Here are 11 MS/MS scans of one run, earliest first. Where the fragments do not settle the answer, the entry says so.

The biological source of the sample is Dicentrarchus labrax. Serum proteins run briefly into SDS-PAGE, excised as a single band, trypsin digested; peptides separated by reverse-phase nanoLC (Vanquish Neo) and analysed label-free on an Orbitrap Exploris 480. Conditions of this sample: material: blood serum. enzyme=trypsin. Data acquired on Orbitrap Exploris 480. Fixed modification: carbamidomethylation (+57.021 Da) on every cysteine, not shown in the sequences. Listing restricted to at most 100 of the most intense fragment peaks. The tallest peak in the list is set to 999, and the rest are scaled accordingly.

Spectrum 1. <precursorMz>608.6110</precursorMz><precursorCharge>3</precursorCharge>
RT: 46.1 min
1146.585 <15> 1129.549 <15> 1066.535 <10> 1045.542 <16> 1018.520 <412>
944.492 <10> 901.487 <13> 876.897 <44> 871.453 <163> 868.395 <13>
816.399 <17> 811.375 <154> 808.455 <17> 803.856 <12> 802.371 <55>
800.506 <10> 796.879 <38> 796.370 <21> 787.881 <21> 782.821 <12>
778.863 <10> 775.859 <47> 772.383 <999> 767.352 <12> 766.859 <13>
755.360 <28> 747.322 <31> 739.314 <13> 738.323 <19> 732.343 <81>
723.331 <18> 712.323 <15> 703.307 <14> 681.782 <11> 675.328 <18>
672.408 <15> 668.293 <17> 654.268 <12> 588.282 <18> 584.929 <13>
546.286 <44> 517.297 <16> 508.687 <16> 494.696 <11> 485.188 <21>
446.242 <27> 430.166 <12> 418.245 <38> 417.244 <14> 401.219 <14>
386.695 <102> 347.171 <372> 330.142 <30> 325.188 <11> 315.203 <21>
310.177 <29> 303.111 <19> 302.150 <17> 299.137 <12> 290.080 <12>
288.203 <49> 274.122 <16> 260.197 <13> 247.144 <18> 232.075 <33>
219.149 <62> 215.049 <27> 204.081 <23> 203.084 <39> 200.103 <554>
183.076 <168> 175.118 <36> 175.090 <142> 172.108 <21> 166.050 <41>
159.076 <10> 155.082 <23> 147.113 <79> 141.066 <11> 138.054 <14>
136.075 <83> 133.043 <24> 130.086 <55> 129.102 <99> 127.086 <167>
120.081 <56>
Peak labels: y1-H2O at 129.102; y1-NH3 at 130.086; imm Y at 136.075; y1 at 147.113; a2 at 175.090; b2 at 203.084; y2 at 260.197; b3 at 274.122; y4 at 517.297; y14^3+ at 584.929; b11^2+ at 654.268; y11-H2O^2+ at 723.331; y11^2+ at 732.343; y12-H2O^2+ at 766.859; y12-NH3^2+ at 767.352; y12^2+ at 775.859; b13^2+ at 782.821; y13-H2O^2+ at 802.371; y6 at 808.455; y13^2+ at 811.375; y14^2+ at 876.897
Match: AMASPYVEEYKEQLK with a calcium ion in place of two protons (+37.947 Da) (unlocalised), high
Neutral mass: 1822.811 Da

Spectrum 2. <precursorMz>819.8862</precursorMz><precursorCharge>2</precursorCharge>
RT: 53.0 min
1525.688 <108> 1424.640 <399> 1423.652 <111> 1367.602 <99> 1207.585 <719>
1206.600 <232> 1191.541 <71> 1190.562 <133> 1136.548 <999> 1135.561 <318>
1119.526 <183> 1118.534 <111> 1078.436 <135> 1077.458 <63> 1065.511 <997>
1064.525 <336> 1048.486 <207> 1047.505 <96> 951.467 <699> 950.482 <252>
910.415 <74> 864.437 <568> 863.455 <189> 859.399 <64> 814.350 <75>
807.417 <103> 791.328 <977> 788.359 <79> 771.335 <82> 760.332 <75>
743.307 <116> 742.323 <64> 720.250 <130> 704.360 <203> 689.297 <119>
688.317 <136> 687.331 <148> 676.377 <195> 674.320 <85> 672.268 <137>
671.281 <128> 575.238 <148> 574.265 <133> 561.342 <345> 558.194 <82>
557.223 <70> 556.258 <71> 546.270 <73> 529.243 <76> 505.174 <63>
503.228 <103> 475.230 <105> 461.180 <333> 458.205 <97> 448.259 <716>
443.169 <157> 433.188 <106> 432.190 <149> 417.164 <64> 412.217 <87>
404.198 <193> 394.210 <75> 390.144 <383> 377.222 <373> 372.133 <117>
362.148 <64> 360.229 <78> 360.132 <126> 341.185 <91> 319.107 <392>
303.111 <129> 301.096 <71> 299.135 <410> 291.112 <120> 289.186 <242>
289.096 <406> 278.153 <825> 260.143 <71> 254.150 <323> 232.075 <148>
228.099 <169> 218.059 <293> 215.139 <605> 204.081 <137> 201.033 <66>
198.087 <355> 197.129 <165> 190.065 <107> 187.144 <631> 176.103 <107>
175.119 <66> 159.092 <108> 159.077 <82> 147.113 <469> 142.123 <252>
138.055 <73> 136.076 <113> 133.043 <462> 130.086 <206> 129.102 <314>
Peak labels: y1-H2O at 129.102; y1-NH3 at 130.086; imm C(cam) at 133.043; y1 at 147.113; internal-TG at 159.077; a2 at 187.144; internal-GC-CO at 190.065; b2-H2O at 197.129; internal-CA-CO at 204.081; b2 at 215.139; internal-GC at 218.059; internal-CA at 232.075; b3-H2O at 254.150; y2-H2O at 260.143; y2 at 278.153; internal-GCA at 289.096; internal-TGC-H2O at 301.096; internal-CAA at 303.111; internal-TGC at 319.107; internal-GCAA at 360.132; y3 at 377.222; internal-TGCA at 390.144; a4 at 404.198; b4 at 432.190; y4 at 448.259; b5 at 503.228; a6 at 546.270; b6-H2O at 556.258; y5 at 561.342; b6 at 574.265; b7-NH3 at 671.281; y6 at 676.377; b7 at 688.317; y7 at 807.417; b9-H2O at 814.350; y8 at 864.437; y9 at 951.467; y10-H2O at 1047.505; y10-NH3 at 1048.486; y10 at 1065.511; b11 at 1078.436; y11-H2O at 1118.534; y11-NH3 at 1119.526; y11 at 1136.548; y12-NH3 at 1190.562; y12 at 1207.585; y13 at 1367.602; y14 at 1424.640; y15 at 1525.688
Match: ITGCAANSGMN[Deamidated]IAVMK, very high
Chemical formula: C66H115N19O23S3
Neutral mass: 1637.758 Da

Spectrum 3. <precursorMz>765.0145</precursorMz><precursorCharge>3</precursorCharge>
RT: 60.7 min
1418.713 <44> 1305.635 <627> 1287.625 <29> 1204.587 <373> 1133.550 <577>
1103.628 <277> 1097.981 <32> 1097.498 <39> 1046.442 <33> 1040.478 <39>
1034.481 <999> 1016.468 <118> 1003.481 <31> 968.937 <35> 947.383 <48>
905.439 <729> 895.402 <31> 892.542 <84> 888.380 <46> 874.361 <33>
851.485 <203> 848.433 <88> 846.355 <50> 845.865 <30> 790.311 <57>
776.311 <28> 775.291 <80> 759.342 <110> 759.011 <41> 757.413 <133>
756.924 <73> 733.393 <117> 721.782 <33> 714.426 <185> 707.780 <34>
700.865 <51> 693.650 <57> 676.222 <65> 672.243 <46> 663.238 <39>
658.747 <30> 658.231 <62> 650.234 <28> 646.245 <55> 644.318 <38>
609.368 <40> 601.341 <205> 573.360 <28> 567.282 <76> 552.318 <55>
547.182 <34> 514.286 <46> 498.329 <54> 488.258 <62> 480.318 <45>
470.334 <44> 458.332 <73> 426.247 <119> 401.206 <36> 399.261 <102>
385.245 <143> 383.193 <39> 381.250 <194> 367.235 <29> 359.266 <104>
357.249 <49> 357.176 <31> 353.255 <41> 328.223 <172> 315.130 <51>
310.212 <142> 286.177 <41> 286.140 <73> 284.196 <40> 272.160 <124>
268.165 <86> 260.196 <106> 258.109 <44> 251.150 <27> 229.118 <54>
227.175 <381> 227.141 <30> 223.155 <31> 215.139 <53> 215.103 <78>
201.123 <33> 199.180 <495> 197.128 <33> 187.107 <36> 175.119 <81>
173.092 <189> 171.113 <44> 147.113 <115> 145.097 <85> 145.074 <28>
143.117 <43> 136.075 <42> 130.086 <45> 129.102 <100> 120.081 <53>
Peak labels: imm F at 120.081; y1 at 175.119; a2 at 187.107; b2 at 215.103; b3 at 286.140; b4 at 357.176; y7^2+ at 426.247; y4 at 488.258; y5 at 601.341; y18^3+ at 693.650; y6 at 714.426; p-H2O^3+ at 759.011; p-NH3^3+ at 759.342; b14^2+ at 790.311; y14^2+ at 845.865; y7 at 851.485; y15^2+ at 895.402; y16^2+ at 968.937
Match: VDAAFVCPDDNTVHIIQGQR with a calcium ion in place of two protons (+37.947 Da); the site is not settled, low
Neutral mass: 2292.022 Da

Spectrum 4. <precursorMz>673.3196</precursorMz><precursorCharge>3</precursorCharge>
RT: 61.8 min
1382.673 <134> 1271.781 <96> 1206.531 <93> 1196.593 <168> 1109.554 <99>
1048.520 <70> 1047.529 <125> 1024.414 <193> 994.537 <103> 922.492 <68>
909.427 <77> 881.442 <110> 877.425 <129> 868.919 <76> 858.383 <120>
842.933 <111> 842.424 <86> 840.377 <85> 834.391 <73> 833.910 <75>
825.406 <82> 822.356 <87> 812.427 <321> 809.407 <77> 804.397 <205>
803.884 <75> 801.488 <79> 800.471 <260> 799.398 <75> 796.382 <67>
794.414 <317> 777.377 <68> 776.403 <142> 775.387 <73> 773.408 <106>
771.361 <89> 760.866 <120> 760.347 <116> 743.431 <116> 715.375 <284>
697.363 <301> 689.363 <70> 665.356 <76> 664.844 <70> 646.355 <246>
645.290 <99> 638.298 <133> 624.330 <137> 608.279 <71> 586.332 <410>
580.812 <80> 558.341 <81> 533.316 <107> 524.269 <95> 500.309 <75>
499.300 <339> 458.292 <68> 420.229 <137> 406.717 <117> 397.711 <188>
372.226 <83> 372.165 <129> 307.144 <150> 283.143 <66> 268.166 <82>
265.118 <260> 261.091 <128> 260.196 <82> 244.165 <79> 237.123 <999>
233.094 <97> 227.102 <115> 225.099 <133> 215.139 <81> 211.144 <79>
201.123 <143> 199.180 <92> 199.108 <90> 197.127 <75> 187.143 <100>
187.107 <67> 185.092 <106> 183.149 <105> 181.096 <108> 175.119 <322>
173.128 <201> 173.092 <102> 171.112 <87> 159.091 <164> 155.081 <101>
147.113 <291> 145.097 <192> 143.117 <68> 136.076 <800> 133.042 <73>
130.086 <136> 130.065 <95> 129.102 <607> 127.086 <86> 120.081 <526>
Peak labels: imm F at 120.081; imm Y at 136.076; imm W at 159.091; y1 at 175.119; internal-SP at 185.092; internal-PE-CO at 199.108; internal-SH at 225.099; internal-PE at 227.102; a2 at 237.123; b2 at 265.118; internal-FSH at 372.165; y7-H2O^2+ at 397.711; y7^2+ at 406.717; y4 at 499.300; y5 at 586.332; y6-H2O at 697.363; y6 at 715.375; y7-H2O at 794.414; y14^2+ at 803.884; y7 at 812.427; b6 at 822.356; y15^2+ at 877.425; y8 at 881.442; y9 at 994.537; b8 at 1024.414; y10 at 1109.554; y11 at 1196.593; b10 at 1206.531; y12 at 1382.673
Match: TYFSHWSDLS[Dehydrated]PESPQVR, moderate or TYFSHWSDLSPE[Dehydrated]SPQVR, very low
Neutral mass: 2016.937 Da

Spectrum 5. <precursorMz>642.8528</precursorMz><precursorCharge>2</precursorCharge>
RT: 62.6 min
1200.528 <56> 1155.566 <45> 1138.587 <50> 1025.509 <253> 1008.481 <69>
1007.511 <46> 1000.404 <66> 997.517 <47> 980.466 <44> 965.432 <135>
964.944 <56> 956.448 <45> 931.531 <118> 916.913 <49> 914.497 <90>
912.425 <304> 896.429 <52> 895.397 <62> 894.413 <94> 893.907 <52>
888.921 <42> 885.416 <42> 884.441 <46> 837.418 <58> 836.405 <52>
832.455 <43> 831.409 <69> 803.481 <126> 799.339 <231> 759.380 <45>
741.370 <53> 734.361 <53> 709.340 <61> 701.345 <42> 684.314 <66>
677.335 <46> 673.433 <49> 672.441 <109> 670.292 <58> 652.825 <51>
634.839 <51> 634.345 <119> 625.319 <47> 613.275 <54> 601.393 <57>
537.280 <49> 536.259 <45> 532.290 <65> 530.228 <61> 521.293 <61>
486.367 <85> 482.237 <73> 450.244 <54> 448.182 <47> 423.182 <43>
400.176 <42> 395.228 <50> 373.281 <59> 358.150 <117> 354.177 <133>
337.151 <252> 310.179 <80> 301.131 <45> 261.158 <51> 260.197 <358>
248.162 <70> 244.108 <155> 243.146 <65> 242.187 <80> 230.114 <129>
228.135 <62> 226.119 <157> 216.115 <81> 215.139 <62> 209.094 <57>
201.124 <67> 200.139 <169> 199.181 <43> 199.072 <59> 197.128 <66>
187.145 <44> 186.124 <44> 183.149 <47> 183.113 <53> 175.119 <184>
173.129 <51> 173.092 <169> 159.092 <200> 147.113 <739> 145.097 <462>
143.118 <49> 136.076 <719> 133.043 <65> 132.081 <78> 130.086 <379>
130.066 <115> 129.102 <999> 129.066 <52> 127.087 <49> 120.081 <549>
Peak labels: y1-H2O at 129.102; y1-NH3 at 130.086; y1 at 147.113; b2-NH3 at 209.094; b2 at 226.119; y2-H2O at 242.187; y2 at 260.197; b3-NH3 at 337.151; b3 at 354.177; y3 at 373.281; b7^2+ at 400.176; b4 at 482.237; y4 at 486.367; y9-H2O^2+ at 521.293; y5 at 601.393; b5 at 613.275; p-NH3^2+ at 634.345; b6 at 684.314; b7 at 799.339; y7 at 803.481; b8-H2O at 894.413; b8-NH3 at 895.397; b8 at 912.425; y8-NH3 at 914.497; y8 at 931.531; a9 at 997.517; b9-H2O at 1007.511; b9-NH3 at 1008.481; b9 at 1025.509; b10 at 1138.587
Match: KD[Dehydrated]QQMADLILK, high
Chemical formula: C56H97N15O17S
Neutral mass: 1283.691 Da

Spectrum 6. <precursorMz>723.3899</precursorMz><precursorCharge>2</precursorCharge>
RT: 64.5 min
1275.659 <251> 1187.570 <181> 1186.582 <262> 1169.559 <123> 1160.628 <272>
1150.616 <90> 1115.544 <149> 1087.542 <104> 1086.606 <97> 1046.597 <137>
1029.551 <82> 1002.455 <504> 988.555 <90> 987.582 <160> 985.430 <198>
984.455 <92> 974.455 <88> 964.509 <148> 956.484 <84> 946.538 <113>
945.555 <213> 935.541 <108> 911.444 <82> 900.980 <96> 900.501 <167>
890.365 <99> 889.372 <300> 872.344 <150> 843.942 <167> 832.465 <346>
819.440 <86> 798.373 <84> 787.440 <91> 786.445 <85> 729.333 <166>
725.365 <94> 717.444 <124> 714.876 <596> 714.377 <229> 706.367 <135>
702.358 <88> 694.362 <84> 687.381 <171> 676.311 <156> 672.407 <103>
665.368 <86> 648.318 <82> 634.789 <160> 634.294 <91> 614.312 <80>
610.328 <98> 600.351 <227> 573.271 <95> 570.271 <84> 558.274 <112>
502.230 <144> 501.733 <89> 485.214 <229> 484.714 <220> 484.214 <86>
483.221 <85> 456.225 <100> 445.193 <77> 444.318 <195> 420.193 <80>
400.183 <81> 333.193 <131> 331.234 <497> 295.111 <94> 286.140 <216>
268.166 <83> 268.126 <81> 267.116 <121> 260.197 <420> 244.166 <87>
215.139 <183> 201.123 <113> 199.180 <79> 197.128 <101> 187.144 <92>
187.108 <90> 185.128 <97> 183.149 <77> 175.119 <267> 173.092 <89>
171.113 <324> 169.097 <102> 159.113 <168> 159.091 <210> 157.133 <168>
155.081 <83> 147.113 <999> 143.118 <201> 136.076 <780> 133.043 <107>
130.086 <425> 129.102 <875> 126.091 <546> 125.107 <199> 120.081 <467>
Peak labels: y1-H2O at 129.102; y1-NH3 at 130.086; imm C(cam) at 133.043; a1 at 143.118; y1 at 147.113; internal-IA-CO at 157.133; b1 at 171.113; internal-IA at 185.128; internal-TI-CO at 187.144; internal-TI-H2O at 197.128; internal-TI at 215.139; y2 at 260.197; b2-H2O at 268.126; b2 at 286.140; y3 at 331.234; b3 at 400.183; y4 at 444.318; b7^2+ at 445.193; b4-H2O at 483.221; b8^2+ at 501.733; internal-IDCI at 502.230; b9^2+ at 558.274; b5 at 614.312; p-H2O^2+ at 714.377; p-NH3^2+ at 714.876; b6 at 729.333; y7 at 832.465; b7-NH3 at 872.344; b7 at 889.372; y8 at 945.555; a8 at 974.455; b8-H2O at 984.455; b8-NH3 at 985.430; b8 at 1002.455; y9 at 1046.597; a9 at 1087.542; b9 at 1115.544; y10 at 1160.628; b10-NH3 at 1169.559; b10 at 1186.582; y11 at 1275.659
Match: [Acetyl]-KDNTIDCIIAIK, high
Chemical formula: C62H108N16O21S
Neutral mass: 1444.765 Da

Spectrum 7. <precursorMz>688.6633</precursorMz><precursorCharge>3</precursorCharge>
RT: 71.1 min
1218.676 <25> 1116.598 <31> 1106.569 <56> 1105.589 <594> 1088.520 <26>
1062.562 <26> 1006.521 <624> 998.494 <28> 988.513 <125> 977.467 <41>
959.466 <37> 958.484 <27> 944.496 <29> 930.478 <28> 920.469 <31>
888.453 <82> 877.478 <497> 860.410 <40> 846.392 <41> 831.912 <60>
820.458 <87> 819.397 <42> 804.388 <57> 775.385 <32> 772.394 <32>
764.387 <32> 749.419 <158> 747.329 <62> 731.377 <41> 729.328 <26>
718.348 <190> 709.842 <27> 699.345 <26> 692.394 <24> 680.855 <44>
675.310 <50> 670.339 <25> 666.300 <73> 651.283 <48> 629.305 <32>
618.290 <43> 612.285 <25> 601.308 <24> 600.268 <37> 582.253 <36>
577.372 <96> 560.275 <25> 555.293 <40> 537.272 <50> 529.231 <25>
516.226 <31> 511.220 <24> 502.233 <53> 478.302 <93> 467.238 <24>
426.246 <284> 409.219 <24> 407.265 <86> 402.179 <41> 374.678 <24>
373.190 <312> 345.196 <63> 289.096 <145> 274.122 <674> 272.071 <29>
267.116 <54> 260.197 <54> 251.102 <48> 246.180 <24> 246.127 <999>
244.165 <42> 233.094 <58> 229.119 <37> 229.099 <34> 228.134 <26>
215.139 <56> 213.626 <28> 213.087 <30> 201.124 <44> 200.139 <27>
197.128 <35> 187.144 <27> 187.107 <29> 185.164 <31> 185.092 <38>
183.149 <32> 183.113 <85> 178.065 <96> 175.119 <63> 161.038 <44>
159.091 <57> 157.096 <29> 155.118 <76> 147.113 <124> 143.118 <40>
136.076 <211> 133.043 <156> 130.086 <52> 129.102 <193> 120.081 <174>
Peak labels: a1 at 133.043; imm Y at 136.076; y1 at 175.119; y4^2+ at 213.626; b2-NH3 at 272.071; b2 at 289.096; b3 at 402.179; y4-NH3 at 409.219; y4 at 426.246; b4 at 516.226; y5-H2O at 537.272; y5 at 555.293; a5 at 601.308; b5-NH3 at 612.285; b5 at 629.305; y6 at 718.348; y7 at 819.397; y15^2+ at 831.912; y16^2+ at 888.453; y9-H2O at 959.466; y9 at 977.467
Match: CQLNLPPIEGTTYEPPGR and a sodium ion in place of a proton (+21.982 Da), position not fixed by the fragments, high
Neutral mass: 2062.968 Da

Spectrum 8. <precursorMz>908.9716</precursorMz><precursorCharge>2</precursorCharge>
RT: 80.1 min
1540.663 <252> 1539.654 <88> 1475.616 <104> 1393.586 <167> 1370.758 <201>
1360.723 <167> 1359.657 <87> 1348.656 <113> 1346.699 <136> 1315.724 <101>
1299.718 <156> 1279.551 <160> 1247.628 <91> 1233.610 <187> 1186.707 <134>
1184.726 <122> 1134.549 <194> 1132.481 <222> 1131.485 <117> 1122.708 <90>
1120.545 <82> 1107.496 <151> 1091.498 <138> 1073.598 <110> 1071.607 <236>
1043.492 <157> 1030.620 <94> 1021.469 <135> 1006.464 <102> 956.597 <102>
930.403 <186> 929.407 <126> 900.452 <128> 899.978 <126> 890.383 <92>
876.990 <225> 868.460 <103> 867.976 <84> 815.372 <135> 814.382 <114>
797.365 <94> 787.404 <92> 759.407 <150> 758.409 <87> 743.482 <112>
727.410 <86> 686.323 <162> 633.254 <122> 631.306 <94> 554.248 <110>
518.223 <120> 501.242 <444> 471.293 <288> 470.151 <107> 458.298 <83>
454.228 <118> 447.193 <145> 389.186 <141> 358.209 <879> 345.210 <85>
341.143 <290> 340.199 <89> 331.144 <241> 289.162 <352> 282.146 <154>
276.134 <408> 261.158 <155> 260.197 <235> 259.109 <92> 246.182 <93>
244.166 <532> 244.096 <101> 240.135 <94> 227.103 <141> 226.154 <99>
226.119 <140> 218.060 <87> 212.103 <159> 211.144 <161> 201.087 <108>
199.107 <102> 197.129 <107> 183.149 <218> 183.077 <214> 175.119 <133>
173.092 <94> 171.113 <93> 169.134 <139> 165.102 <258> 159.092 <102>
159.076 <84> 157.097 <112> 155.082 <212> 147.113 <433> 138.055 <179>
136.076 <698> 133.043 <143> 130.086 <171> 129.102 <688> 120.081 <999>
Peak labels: y1-H2O at 129.102; y1-NH3 at 130.086; y1 at 147.113; a2 at 173.092; b2-H2O at 183.077; b2 at 201.087; y2-H2O at 226.154; y2 at 244.166; b3-H2O at 282.146; y3 at 345.210; b4 at 447.193; b5-CH4SO at 454.228; y4 at 458.298; b5 at 518.223; b6 at 633.254; y14^2+ at 759.407; b15^2+ at 787.404; b8-CH4SO at 797.365; p-H2O^2+ at 899.978; p-NH3^2+ at 900.452; y10 at 1071.607; y12 at 1299.718; b13 at 1359.657; y13 at 1370.758
Match: [Acetyl]-ASVM[Oxidation]ADIDALKADITPK, high
Chemical formula: C78H133N19O28S
Neutral mass: 1815.929 Da

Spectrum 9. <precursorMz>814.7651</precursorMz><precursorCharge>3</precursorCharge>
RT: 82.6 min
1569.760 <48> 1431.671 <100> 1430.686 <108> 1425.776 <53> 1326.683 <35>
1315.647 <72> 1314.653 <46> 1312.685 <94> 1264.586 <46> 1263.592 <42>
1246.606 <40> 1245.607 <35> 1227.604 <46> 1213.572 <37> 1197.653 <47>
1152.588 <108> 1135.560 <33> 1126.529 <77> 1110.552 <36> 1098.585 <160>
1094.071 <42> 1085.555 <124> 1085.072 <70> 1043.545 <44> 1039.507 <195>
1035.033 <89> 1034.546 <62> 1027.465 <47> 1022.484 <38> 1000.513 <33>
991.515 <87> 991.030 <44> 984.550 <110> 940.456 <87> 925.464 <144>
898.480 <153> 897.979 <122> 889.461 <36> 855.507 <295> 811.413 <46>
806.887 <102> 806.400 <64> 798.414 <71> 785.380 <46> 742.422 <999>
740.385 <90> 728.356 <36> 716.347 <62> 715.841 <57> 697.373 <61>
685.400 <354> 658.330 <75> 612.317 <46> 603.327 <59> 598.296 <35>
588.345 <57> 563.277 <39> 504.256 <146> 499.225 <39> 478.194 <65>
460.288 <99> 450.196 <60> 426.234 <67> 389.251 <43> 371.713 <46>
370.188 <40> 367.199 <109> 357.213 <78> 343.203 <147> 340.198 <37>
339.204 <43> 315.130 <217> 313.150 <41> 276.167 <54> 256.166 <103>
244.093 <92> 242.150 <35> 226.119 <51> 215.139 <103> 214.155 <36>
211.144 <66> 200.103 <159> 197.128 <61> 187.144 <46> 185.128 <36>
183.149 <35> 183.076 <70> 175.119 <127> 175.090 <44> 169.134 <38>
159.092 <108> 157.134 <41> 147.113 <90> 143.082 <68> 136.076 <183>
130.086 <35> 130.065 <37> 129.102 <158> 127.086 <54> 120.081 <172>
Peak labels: b2 at 143.082; internal-AI-CO at 157.134; imm W at 159.092; y1 at 175.119; internal-AI at 185.128; internal-IT-CO at 187.144; internal-IT-H2O at 197.128; internal-QA at 200.103; internal-IT at 215.139; internal-PQ at 226.119; internal-NE at 244.093; b3 at 256.166; y2 at 276.167; b4-H2O at 339.204; y6^2+ at 343.203; b4 at 357.213; y7^2+ at 371.713; y3 at 389.251; b5-H2O at 426.234; y4 at 460.288; y5 at 588.345; b6-H2O at 612.317; y6 at 685.400; y7 at 742.422; y8 at 855.507; y16-H2O^2+ at 897.979; y16-NH3^2+ at 898.480; y9 at 984.550; y17-NH3^2+ at 991.515; y18-H2O^2+ at 1034.546; y18-NH3^2+ at 1035.033; y18^2+ at 1043.545; y19-NH3^2+ at 1085.555; y19^2+ at 1094.071; y10 at 1098.585; y11 at 1197.653; b11-H2O at 1227.604; y12 at 1312.685; b12-H2O at 1326.683; y13 at 1425.776; b14-H2O at 1569.760
Match: AAITSWW[Oxidation]GKIDVNEIGPQALTR, low or AAITSW[Oxidation]WGKIDVNEIGPQALTR, very low
Neutral mass: 2441.273 Da

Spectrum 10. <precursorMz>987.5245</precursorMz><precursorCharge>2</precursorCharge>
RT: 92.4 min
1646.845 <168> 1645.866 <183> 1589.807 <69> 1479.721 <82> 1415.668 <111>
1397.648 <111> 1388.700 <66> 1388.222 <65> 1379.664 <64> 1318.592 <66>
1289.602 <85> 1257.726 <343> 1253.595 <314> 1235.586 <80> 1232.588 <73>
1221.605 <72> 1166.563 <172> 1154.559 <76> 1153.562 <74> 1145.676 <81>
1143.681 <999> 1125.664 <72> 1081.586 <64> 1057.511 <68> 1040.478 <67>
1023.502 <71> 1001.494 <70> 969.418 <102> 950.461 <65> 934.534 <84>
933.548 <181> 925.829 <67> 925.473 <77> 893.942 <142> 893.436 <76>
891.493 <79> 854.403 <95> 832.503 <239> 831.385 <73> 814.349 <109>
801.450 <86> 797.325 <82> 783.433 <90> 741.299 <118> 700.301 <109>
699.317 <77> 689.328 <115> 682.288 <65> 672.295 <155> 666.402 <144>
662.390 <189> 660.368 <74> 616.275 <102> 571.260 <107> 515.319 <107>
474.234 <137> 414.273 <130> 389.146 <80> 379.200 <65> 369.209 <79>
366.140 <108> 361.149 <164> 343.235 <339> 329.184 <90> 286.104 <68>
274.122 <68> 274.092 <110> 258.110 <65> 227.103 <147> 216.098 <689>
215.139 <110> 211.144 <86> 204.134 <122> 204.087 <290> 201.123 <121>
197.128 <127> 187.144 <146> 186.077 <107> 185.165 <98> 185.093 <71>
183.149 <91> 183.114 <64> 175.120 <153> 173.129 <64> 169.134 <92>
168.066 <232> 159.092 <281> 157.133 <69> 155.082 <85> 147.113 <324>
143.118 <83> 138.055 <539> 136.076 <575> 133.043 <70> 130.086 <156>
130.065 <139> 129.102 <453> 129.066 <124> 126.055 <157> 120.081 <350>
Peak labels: imm F at 120.081; y1-H2O at 129.102; y1-NH3 at 130.086; imm Y at 136.076; y1 at 147.113; b2 at 216.098; b3 at 329.184; y3 at 343.235; internal-GN[Ammonia-loss]AY at 389.146; y4 at 414.273; y5 at 515.319; y6 at 662.390; b7-H2O at 699.317; b7-NH3 at 700.301; b8-NH3 at 814.349; y8 at 832.503; y9 at 933.548; b10-H2O at 1023.502; y11-H2O at 1125.664; y11 at 1143.681; y12 at 1257.726; y16 at 1645.866
Match: TNIGN[Ammonia-loss]AYNPLTGIFTAPVK, moderate
Neutral mass: 1973.034 Da

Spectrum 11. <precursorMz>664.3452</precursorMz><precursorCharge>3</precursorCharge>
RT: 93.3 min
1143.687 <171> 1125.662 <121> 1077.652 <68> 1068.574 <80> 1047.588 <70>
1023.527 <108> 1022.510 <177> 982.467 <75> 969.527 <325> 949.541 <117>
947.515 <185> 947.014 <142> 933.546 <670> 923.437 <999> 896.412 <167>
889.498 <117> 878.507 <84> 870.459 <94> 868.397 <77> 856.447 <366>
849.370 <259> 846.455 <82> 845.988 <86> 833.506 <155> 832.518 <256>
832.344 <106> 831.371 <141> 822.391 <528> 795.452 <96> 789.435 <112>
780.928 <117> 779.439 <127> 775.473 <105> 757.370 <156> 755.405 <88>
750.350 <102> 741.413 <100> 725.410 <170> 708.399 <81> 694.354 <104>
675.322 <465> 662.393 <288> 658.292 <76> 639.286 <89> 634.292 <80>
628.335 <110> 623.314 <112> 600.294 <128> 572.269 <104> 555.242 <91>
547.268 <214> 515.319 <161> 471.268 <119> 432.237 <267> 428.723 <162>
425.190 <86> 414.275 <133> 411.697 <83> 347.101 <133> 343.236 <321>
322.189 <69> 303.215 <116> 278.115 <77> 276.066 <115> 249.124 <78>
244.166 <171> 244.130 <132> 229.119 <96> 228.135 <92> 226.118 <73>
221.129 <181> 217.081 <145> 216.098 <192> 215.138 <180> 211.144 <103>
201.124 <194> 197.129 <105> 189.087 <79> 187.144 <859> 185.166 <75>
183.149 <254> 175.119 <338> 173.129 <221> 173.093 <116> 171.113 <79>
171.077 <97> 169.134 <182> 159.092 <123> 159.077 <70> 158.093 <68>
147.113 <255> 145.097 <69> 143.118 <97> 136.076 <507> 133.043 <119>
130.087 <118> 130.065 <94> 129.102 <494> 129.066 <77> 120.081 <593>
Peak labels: imm F at 120.081; y1-NH3 at 158.093; imm W at 159.092; y1 at 175.119; y6^2+ at 411.697; b8^2+ at 428.723; y3 at 432.237; y4 at 547.268; b6 at 628.335; y5-NH3 at 658.292; y5 at 675.322; b7 at 741.413; y6 at 822.391; b8 at 856.447; y7 at 923.437; b9 at 969.527; y8 at 1022.510
Match: VN[Deamidated]KEGVLDLVTFQDWAR, high
Chemical formula: C90H139N23O28
Neutral mass: 1990.014 Da